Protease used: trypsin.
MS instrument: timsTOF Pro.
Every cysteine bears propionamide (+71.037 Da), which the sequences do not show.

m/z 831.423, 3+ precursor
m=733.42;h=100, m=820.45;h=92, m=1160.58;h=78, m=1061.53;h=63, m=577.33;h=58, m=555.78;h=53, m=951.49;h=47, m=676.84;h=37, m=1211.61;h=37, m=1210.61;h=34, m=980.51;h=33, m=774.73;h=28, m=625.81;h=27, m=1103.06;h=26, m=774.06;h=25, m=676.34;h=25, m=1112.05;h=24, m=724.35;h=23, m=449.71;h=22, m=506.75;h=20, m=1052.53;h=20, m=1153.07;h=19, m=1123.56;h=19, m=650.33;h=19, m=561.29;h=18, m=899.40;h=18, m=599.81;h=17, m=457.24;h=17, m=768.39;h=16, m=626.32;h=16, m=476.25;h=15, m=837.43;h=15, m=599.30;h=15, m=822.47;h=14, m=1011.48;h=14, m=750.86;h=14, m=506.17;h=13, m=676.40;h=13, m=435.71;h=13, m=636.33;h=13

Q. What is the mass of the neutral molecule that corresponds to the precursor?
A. 2491.247 Da; that is (m/z − 1.00728) times 3.

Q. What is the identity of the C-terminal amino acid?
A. Arginine (R).

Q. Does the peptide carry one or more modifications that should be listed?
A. No, none to report.

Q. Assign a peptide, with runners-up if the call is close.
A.
- ATPTYGDLNHLVSATMSGVTTSLR (prob. 99%)

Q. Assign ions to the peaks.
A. 733.42 = y7, 820.45 = y8, 1160.58 = y22²⁺, 1061.53 = y20²⁺, 577.33 = y5, 951.49 = y9, 676.84 = b13-H2O²⁺ isotope, 1211.61 = y12 isotope, 1210.61 = y12, 1103.06 = y21-H2O²⁺, 676.34 = b13-H2O²⁺, 1112.05 = y21²⁺, 1052.53 = y10, 1123.56 = y11, 476.25 = y9²⁺, 837.43 = y16²⁺, 676.40 = y6

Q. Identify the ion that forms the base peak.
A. The annotation at m/z 733.42 is y7, which stands for the last 7 residues (GVTTSLR), charge 1+.

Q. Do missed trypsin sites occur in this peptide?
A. There are none.

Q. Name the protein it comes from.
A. Tubulin beta-3 chain (TUBB3, Q13509), residues 218 to 241.

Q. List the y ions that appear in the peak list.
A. y5, y6, y7, y8, y9, y10, y11, y12, y16, y20, y21 and y22.